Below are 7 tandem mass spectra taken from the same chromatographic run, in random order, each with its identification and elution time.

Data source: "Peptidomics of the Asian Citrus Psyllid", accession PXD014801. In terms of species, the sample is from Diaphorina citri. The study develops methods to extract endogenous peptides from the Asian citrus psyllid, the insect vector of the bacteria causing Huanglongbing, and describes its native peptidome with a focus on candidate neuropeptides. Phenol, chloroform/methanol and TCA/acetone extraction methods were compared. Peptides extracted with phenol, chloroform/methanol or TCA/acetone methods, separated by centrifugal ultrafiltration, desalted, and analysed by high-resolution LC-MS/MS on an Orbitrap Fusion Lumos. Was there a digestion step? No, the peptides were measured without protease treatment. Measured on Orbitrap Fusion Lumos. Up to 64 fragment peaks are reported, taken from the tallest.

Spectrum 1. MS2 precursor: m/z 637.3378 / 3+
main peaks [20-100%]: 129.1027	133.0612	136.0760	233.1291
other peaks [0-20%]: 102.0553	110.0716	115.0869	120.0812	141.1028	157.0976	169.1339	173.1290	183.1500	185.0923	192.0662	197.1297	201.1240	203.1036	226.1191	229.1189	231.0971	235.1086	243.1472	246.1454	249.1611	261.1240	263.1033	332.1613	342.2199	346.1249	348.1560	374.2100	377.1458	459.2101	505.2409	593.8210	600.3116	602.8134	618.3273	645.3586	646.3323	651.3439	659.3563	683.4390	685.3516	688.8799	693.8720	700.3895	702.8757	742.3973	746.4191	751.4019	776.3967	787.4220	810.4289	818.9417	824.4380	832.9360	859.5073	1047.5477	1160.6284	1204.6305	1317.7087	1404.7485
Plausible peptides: {"DFNKIKITEDISPYIN": 0.99}
Interpreted peaks: 133.0612 -> y1, 136.0760 -> Y immonium, 233.1291 -> internal PY-CO, 246.1454 -> y2, 261.1240 -> internal PY, 751.4019 -> b13^2, 235.1086 -> a2, 693.8720 -> b12-H2O^2, 702.8757 -> b12^2, 618.3273 -> b5, 120.0812 -> F immonium, 263.1033 -> b2, 229.1189 -> y2-NH3, 346.1249 -> internal TED, 602.8134 -> b10^2, 1404.7485 -> b12, 832.9360 -> b14^2, 201.1240 -> internal IS, 742.3973 -> b13-H2O^2, 348.1560 -> internal SPY, 185.0923 -> internal SP, 505.2409 -> b4, 102.0553 -> E immonium, 459.2101 -> internal ITED, 1317.7087 -> b11, 377.1458 -> b3, 859.5073 -> b7, 157.0976 -> internal SP-CO, 374.2100 -> internal PYI, 659.3563 -> b11^2, 173.1290 -> internal IS-CO, 600.3116 -> b5-H2O, 1204.6305 -> b10, 243.1472 -> internal NK, 746.4191 -> b6, 231.0971 -> internal TE, 203.1036 -> internal TE-CO
Recorded at 39.9 min

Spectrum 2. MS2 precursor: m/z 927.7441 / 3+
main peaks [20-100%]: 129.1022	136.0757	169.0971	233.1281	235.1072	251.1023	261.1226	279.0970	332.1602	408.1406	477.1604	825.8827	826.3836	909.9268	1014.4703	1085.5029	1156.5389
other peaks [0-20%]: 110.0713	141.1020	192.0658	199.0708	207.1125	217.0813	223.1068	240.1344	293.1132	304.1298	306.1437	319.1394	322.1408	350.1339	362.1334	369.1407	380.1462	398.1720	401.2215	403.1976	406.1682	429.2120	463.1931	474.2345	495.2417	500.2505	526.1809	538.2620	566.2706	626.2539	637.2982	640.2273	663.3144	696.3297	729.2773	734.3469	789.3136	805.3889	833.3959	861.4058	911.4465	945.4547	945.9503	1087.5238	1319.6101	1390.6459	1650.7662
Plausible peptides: {"DYESYAYAPAPYAYAAPKYYGSHY": 0.99}
Interpreted peaks: 251.1023 -> a2, 136.0757 -> Y immonium, 826.3836 -> y14^2+i, 825.8827 -> y14^2, 279.0970 -> b2, 1014.4703 -> y8, 332.1602 -> internal YAP, 909.9268 -> y16^2, 169.0971 -> internal AP, 235.1072 -> internal YA, 477.1604 -> b4-H2O, 261.1226 -> internal PY, 1085.5029 -> y9, 1156.5389 -> y10, 408.1406 -> b3, 233.1281 -> internal PY-CO, 319.1394 -> y2, 110.0713 -> H immonium, 1319.6101 -> y11, 403.1976 -> internal AYAP, 141.1020 -> internal AP-CO, 945.9503 -> y17^2+i, 322.1408 -> internal SYA, 500.2505 -> internal PAPYA, 637.2982 -> internal PYAYAA, 1650.7662 -> y14, 240.1344 -> internal APA, 207.1125 -> internal YA-CO, 696.3297 -> internal PKYYGS, 293.1132 -> internal YE, 789.3136 -> y6, 463.1931 -> y4, 626.2539 -> y5, 306.1437 -> internal AYA, 380.1462 -> a3, 1390.6459 -> y12, 429.2120 -> internal PAPY, 945.4547 -> y17^2, 398.1720 -> internal YAY, 663.3144 -> internal PAPYAY, 199.0708 -> internal ES-H2O, 217.0813 -> internal ES, 406.1682 -> y3, 640.2273 -> b5-H2O, 861.4058 -> y15^2, 729.2773 -> b6, 304.1298 -> internal SYA-H2O
Recorded at 36.8 min

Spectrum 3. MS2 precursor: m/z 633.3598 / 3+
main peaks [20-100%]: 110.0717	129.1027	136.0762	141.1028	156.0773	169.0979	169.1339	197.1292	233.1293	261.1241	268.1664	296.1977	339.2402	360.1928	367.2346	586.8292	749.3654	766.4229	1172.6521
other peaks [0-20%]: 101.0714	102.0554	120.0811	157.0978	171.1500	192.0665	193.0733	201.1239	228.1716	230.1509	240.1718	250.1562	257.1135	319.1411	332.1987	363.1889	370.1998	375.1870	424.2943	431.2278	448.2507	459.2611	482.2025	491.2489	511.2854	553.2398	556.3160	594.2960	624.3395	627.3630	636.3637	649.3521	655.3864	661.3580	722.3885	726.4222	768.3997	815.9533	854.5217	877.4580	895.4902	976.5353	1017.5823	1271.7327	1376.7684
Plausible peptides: {"APVVPYVPVVKPVAYYH": 0.99}
Interpreted peaks: 261.1241 -> internal PY, 268.1664 -> b3, 360.1928 -> internal VPY, 169.0979 -> b2, 1172.6521 -> y10, 156.0773 -> y1, 586.8292 -> y10^2, 197.1292 -> internal PV, 766.4229 -> y13^2, 296.1977 -> internal PVV, 749.3654 -> y6, 367.2346 -> b4, 141.1028 -> a2, 233.1293 -> internal PY-CO, 169.1339 -> internal PV-CO, 339.2402 -> a4, 110.0717 -> H immonium, 136.0762 -> Y immonium, 319.1411 -> y2, 636.3637 -> y11^2, 459.2611 -> internal VVPY, 877.4580 -> y7, 655.3864 -> internal PVVPYV, 250.1562 -> b3-H2O, 228.1716 -> internal VK, 424.2943 -> internal PVVK, 556.3160 -> internal PVVPY, 976.5353 -> y8, 815.9533 -> y14^2, 240.1718 -> a3, 726.4222 -> b7, 594.2960 -> internal PVAYY, 553.2398 -> y4, 431.2278 -> internal PVAY, 375.1870 -> y6^2, 482.2025 -> y3
Recorded at 40.9 min

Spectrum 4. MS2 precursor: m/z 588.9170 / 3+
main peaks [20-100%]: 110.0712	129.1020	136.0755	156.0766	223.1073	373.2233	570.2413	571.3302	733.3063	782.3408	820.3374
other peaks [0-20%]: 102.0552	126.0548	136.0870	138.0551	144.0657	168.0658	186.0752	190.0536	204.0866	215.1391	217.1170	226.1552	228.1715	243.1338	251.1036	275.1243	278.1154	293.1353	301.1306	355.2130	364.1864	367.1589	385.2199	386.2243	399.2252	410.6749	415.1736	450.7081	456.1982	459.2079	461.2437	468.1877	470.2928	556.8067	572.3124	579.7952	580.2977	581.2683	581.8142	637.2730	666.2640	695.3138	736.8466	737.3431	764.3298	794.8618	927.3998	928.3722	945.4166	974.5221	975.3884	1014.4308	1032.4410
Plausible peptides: {"GGSEHLGGSYSYNYHH": 0.99}
Interpreted peaks: 136.0755 -> Y immonium, 156.0766 -> y1, 110.0712 -> H immonium, 570.2413 -> y4, 820.3374 -> y6, 733.3063 -> y5, 782.3408 -> b9, 223.1073 -> internal SY-CO, 764.3298 -> b9-H2O, 275.1243 -> y2-H2O, 581.2683 -> b6, 293.1353 -> y2, 1032.4410 -> b11, 1014.4308 -> b11-H2O, 695.3138 -> b8, 415.1736 -> internal NYH, 251.1036 -> internal SY, 468.1877 -> b5, 456.1982 -> y3, 410.6749 -> y6^2, 945.4166 -> b10, 367.1589 -> y5^2, 927.3998 -> b10-H2O, 278.1154 -> internal YN, 102.0552 -> E immonium, 301.1306 -> internal YH
Recorded at 22.0 min

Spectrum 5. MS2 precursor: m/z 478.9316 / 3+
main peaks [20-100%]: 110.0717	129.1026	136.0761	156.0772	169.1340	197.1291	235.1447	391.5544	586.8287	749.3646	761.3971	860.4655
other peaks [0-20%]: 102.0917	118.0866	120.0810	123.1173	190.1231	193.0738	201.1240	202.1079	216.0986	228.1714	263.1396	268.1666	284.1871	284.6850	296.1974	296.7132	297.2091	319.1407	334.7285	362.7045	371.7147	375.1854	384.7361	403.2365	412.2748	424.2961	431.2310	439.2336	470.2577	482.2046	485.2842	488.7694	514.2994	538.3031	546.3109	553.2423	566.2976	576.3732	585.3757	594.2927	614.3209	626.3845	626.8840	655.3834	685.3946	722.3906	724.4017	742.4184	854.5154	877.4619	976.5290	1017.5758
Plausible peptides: {"YVPVVKPVAYYH": 0.99}
Interpreted peaks: 235.1447 -> a2, 136.0761 -> Y immonium, 169.1340 -> internal VP-CO, 197.1291 -> internal VP, 156.0772 -> y1, 749.3646 -> y6, 391.5544 -> y10^3, 586.8287 -> y10^2, 110.0717 -> H immonium, 228.1714 -> internal VK, 319.1407 -> y2, 296.1974 -> internal VPV, 263.1396 -> b2, 553.2423 -> y4, 877.4619 -> y7, 431.2310 -> internal PVAY, 976.5290 -> y8, 538.3031 -> y9^2, 482.2046 -> y3, 594.2927 -> internal PVAYY, 375.1854 -> y6^2, 439.2336 -> y7^2, 424.2961 -> internal PVVK, 268.1666 -> internal PVA, 488.7694 -> y8^2
Recorded at 32.1 min

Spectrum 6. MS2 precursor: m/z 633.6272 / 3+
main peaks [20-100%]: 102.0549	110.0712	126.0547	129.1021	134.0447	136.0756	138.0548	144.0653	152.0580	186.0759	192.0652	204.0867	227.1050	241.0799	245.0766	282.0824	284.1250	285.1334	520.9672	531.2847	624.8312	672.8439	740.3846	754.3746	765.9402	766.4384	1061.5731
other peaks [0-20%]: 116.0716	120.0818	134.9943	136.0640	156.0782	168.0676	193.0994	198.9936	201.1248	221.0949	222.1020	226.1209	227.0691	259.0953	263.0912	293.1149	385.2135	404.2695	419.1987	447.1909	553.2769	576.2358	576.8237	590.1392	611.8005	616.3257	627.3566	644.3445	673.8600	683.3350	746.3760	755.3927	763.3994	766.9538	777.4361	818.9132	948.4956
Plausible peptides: {"FHNKHVNALPEGYEED": 0.99}
Interpreted peaks: 245.0766 -> y2-H2O, 136.0756 -> Y immonium, 1061.5731 -> b9, 672.8439 -> b12^2, 110.0712 -> H immonium, 531.2847 -> b9^2, 102.0549 -> E immonium, 134.0447 -> y1, 284.1250 -> internal PEG, 285.1334 -> b2, 754.3746 -> b13^2, 263.0912 -> y2, 818.9132 -> b14^2, 120.0818 -> F immonium, 644.3445 -> b11^2, 746.3760 -> b6-NH3, 447.1909 -> internal PEGY, 948.4956 -> b8, 763.3994 -> b6
Recorded at 25.4 min

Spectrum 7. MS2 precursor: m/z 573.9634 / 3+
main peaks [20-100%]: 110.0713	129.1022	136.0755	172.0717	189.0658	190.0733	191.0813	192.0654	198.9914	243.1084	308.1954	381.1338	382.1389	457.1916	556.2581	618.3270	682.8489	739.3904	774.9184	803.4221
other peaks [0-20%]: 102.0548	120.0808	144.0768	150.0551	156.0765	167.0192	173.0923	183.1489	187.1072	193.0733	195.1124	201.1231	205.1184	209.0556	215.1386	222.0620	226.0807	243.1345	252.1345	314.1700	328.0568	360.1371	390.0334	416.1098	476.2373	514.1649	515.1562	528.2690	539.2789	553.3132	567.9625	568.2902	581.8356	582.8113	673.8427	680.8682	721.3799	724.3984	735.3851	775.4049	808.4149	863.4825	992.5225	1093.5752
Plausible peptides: {"NGALEAATEKSKDLSSV": 0.99}
Interpreted peaks: 739.3904 -> y14^2, 682.8489 -> y13^2, 618.3270 -> y12^2, 172.0717 -> b2, 243.1084 -> b3, 803.4221 -> y16^2, 673.8427 -> y13-H2O^2, 205.1184 -> y2, 226.0807 -> b3-NH3, 144.0768 -> a2, 582.8113 -> y11^2, 187.1072 -> y2-H2O, 102.0548 -> E immonium, 568.2902 -> precursor-NH3^3, 735.3851 -> y7, 314.1700 -> internal ALE, 567.9625 -> precursor-H2O^3, 863.4825 -> y8, 1093.5752 -> y10, 992.5225 -> y9
Recorded at 29.9 min